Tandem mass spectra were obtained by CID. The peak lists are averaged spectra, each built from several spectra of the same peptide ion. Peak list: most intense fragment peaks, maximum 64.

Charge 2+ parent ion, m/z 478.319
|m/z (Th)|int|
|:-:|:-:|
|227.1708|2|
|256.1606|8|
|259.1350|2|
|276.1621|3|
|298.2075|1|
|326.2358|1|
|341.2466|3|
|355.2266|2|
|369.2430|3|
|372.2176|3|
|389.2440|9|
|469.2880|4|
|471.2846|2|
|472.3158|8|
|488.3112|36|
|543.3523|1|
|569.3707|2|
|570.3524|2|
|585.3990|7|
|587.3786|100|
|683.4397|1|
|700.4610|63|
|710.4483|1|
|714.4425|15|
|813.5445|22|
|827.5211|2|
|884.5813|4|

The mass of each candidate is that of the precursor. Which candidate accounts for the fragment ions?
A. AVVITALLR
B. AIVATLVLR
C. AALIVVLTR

Candidate C. Matching b and y ions: 2 for A, 3 for B and 9 for C.

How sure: confident, 99%
Assignments: 587.38 = y5; 700.46 = y6; 488.31 = y4; 813.54 = y7; 389.24 = y3; 256.16 = b3; 884.58 = y8; 369.24 = b4; 372.22 = y3-NH3; 341.25 = a4; 276.16 = y2; 259.14 = y2-NH3; 570.35 = y5-NH3; 471.28 = y4-NH3; 227.17 = int(LI); 569.37 = y5-H2O; 298.21 = int(ALI); 326.24 = int(LIV); 683.44 = y6-NH3